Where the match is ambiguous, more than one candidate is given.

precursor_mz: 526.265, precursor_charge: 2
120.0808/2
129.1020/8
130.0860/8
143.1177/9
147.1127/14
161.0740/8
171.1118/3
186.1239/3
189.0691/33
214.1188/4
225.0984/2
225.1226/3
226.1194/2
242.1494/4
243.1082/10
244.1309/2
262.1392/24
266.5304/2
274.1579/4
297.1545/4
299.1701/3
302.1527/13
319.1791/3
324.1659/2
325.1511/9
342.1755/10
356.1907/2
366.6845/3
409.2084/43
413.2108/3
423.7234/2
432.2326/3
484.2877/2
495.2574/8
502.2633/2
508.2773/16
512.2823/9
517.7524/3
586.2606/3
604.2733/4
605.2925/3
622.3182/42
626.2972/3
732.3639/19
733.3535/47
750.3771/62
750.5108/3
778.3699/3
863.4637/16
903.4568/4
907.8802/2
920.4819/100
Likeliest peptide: MGIQNVFDK, 0.99
Modified residues: none | Calculated monoisotopic mass: 1050.5168 Da | Explained intensity: 90% | Bond coverage: 8 of 8 | Measured neutral mass: 1050.515 Da | Stretches of unproven order: none
Assigned peaks:
* 120.0808 = immonium F
* 129.1020 = y1-H2O
* 130.0860 = y1-NH3
* 143.1177 = int GI-CO
* 147.1127 = y1
* 161.0740 = a2
* 171.1118 = int GI
* 186.1239 = int NV-CO
* 189.0691 = b2
* 214.1188 = int NV
* 242.1494 = int IQ
* 243.1082 = int QN
* 244.1309 = y2-H2O
* 262.1392 = y2
* 274.1579 = a3
* 299.1701 = int GIQ
* 302.1527 = b3
* 342.1755 = int QNV
* 356.1907 = int IQN
* 366.6845 = y6-H2O++
* 409.2084 = y3
* 413.2108 = int GIQN
* 423.7234 = y7-NH3++
* 432.2326 = y7++
* 508.2773 = y4
* 517.7524 = precursor-NH3++
* 605.2925 = y5-NH3
* 622.3182 = y5
* 626.2972 = b6-NH3
* 732.3639 = y6-H2O
* 733.3535 = y6-NH3
* 750.3771 = y6
* 863.4637 = y7
* 903.4568 = y8-NH3
* 920.4819 = y8

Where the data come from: Species: Homo sapiens. The peptides come from proteins digested with trypsin. The data were collected using HCD fragmentation.